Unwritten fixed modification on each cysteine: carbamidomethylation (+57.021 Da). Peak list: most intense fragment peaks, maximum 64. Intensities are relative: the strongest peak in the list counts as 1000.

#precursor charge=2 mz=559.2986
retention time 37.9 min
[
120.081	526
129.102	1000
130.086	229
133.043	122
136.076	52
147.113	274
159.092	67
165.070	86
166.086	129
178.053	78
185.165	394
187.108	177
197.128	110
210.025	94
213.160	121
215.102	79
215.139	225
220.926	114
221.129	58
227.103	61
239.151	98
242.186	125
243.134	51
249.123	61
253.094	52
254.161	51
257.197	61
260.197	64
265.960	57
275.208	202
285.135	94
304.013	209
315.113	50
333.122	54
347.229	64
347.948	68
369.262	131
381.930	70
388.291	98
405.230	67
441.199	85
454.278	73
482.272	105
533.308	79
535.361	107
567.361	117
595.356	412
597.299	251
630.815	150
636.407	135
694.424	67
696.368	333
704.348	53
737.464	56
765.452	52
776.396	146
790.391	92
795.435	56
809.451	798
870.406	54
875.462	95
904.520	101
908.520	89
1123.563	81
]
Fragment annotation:
y1 +K	147.11
y2 +L	260.20
y3 +S	347.23
y4 +W	533.31
y6 +NE	776.40
y7 +V	875.46
b2 +EL	243.13
y1-H2O	129.10
y1-NH3	130.09
y2-H2O	242.19
a2	215.14
imm(W)	159.09
Candidate sequences:
#1 ELVNEWSLK, probability 0.90
Calculated monoisotopic mass: 1116.5815 Da | From protein: Charged multivesicular body protein 3 (CHMP3, Q9Y3E7) | Protein positions: 14-22 | Observed mass: 1116.583 Da
Likely also present: LVRPEVDVM[Oxidation]CTAFHDNEETFLKK, 5+, precursor 559.68. Ions: b2 213.16, y2 275.21, b3 369.26, y3 388.29, y4 535.36, b5 595.36, y5 636.41, b6 694.42, y6 765.45, b7 809.45, b8 908.52, y9 1123.56

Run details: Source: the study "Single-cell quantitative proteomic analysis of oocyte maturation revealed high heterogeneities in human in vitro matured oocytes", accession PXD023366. The sample was obtained from Homo sapiens. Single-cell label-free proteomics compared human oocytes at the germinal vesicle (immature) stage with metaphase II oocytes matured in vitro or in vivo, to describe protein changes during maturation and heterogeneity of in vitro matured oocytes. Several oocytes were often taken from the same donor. The sample: material: oocyte (single cell); time: metaphase II; treatment: in vitro maturation. Proteins were digested with trypsin. Acquisition: HCD on Q Exactive HF.